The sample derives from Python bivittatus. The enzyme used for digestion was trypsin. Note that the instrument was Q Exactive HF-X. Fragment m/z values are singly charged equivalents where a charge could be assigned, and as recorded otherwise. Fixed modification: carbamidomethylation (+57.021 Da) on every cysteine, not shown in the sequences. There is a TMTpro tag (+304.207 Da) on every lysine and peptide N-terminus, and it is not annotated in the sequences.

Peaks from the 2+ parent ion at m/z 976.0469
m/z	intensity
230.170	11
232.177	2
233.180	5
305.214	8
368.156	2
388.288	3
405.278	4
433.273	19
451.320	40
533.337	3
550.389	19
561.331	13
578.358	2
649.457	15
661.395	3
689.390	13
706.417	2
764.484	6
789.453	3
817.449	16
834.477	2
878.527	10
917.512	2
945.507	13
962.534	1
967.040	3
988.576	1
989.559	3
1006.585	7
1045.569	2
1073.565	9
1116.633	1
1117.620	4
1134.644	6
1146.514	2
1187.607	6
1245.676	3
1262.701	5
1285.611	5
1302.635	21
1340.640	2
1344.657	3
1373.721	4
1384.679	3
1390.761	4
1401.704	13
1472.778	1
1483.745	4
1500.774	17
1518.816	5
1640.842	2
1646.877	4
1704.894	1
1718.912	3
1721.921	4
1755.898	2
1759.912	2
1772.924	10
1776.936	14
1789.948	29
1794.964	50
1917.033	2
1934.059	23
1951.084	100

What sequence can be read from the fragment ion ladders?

Precursor at m/z 976.0469 and 2+, hence neutral mass 1950.079 Da.

y series (read from the C-terminus; start 19.018, water plus a proton):
y1 451.320: +432.302 = K(+304.21)
y2 550.389: +99.069 = V
y3 649.457: +99.068 = V
y4 764.484: +115.027 = D
y5 878.527: +114.043 = N
y6 1006.585: +128.058 = Q
y7 1134.644: +128.059 = Q
y8 1262.701: +128.057 = Q
y9 1390.761: +128.060 = Q
y10 1518.816: +128.055 = Q
Whole peptide (MH+) minus the last y ion: 432.27 = Q with the terminal +304.21

b series from the N-terminal end, starting value H+ (1.007):
b1 433.273: +432.266 = Q with the terminal +304.21
b2 561.331: +128.058 = Q
b3 689.390: +128.059 = Q
b4 817.449: +128.059 = Q
b5 945.507: +128.058 = Q
b6 1073.565: +128.058 = Q
b7 1187.607: +114.042 = N
b8 1302.635: +115.028 = D
b9 1401.704: +99.069 = V
b10 1500.774: +99.070 = V
MH+ - H2O - last b ion: 432.30 = K(+304.21)

matched_peptide = QQQQQQNDVVK; calculated_mass = 1950.078 Da.

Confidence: almost certain, 99%
Interpreted peaks:
- 305.214: whole tag
- 405.278: a1+
- 433.273: b1+
- 451.320: y1+
- 533.337: a2+
- 550.389: y2+
- 561.331: b2+
- 649.457: y3+
- 661.395: a3+
- 689.390: b3+
- 764.484: y4+
- 789.453: a4+
- 817.449: b4+
- 878.527: y5+
- 917.512: a5+
- 945.507: b5+
- 967.040: precursor-H2O++
- 988.576: y6-H2O+
- 989.559: y6-NH3+
- 1006.585: y6+
- 1045.569: a6+
- 1073.565: b6+
- 1116.633: y7-H2O+
- 1117.620: y7-NH3+
- 1134.644: y7+
- 1187.607: b7+
- 1245.676: y8-NH3+
- 1262.701: y8+
- 1285.611: b8-NH3+
- 1302.635: b8+
- 1384.679: b9-NH3+
- 1390.761: y9+
- 1401.704: b9+
- 1472.778: a10+
- 1483.745: b10-NH3+
- 1500.774: b10+
- 1518.816: y10+
- 1951.084: precursor+